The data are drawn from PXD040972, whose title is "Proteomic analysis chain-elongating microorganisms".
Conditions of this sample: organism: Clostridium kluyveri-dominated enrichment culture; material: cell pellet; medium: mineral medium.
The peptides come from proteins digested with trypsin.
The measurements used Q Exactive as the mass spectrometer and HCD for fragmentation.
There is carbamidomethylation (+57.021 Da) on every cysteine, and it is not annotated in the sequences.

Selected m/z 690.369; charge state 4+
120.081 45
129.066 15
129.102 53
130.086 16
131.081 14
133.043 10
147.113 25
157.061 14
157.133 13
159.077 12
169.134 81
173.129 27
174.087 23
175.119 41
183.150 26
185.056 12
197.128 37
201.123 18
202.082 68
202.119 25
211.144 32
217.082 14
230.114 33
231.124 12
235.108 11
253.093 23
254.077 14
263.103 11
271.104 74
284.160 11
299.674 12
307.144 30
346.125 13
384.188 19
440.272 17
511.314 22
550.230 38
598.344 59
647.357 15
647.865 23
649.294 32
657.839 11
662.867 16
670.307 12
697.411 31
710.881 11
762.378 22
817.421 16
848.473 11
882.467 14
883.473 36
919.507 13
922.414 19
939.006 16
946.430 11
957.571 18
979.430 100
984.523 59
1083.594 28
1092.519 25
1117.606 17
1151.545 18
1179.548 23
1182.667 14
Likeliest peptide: IPVSEEQVNVDKHTVVTGEVSAHKR
Est. probability: 0.99
Also possible: none close
Formula: C118H196N36O40; Monoisotopic mass: 2757.4410 Da; Cleavages seen: 12 of 24
Assignments: 175.119 -> y1; 183.150 -> a2; 211.144 -> b2; 284.160 -> internal-PVS; 299.674 -> y5^2+; 346.125 -> internal-SEE; 440.272 -> y3; 511.314 -> y4; 598.344 -> y5; 670.307 -> internal-PVSEEQ; 697.411 -> y6; 710.881 -> y13^2+; 882.467 -> b8; 883.473 -> y8; 939.006 -> y17^2+; 984.523 -> y9; 1083.594 -> y10; 1182.667 -> y11